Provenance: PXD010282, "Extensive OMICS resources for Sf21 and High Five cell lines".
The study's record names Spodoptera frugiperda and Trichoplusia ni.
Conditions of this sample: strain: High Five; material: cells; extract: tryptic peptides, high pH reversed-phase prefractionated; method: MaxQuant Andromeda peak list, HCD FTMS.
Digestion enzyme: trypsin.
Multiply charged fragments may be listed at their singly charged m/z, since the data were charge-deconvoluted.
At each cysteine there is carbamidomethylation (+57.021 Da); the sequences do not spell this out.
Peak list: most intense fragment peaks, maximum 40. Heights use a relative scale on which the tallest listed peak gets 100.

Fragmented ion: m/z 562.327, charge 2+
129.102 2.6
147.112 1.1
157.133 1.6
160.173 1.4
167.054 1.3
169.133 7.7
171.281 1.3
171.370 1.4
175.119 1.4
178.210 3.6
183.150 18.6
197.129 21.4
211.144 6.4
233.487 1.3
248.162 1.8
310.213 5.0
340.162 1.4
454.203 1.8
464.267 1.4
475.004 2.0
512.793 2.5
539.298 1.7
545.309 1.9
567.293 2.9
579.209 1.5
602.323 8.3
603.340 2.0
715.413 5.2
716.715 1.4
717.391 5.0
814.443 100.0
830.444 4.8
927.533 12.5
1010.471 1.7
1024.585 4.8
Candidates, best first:
1. VPIPNQNITK 0.99
Molecular formula: C50H86N14O15 | Theoretical neutral mass: 1122.6397 Da | Share of listed intensity explained: 83% | Bonds covered: 7 of 9 | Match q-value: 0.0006 | From protein: Uncharacterized protein LOC113498436 isoform X1 (LOC113498436, A0A7E5W1Q2) | Species: Trichoplusia ni | Measured neutral mass: 1122.639 Da | Stretches of unproven order: Q6-I8
Matched peaks:
  147.112 y1+
  248.162 y2+
  603.340 y5+
  717.391 y6+
  814.443 y7+
  927.533 y8+
  464.267 y8++
  1024.585 y9+
  512.793 y9++
  197.129 b2+
  310.213 b3+
  129.102 y1-H2O+
  169.133 a2+
  183.150 internal-PI-CO
  211.144 internal-PI
  340.162 internal-PNQ
  454.203 internal-PNQN
  567.293 internal-PNQNI